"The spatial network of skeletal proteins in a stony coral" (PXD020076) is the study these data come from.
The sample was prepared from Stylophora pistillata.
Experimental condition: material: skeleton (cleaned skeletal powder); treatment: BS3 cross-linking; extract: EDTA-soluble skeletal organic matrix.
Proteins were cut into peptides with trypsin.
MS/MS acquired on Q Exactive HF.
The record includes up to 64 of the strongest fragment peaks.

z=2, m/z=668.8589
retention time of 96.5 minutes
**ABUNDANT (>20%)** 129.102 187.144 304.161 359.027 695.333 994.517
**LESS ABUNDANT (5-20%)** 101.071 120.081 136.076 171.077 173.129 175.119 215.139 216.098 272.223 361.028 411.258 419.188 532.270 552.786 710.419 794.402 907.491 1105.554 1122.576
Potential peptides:
- TLQSLVYIN[Deamidated]ER - secure, 99%
Modifications: deamidation on N9 | Elemental formula: C59H97N15O20 | Monoisotopic mass: 1335.7034 Da | Matched intensity: 77% | Protein: Calsyntenin-2 (CLSTN2, A0A2B4S5H8) | Location: 654-664 | Taxon: Stylophora pistillata | Order taken from the database: T1-L2
Identified fragments: [(101.071, "imm(Q)"), (136.076, "imm(Y)"), (175.119, "y1"), (187.144, "a2"), (215.139, "b2"), (216.098, "internal QS"), (304.161, "y2"), (419.188, "y3"), (532.270, "y4"), (552.786, "y9-H2O(2+)"), (695.333, "y5"), (794.402, "y6"), (907.491, "y7"), (994.517, "y8"), (1105.554, "y9-NH3"), (1122.576, "y9")]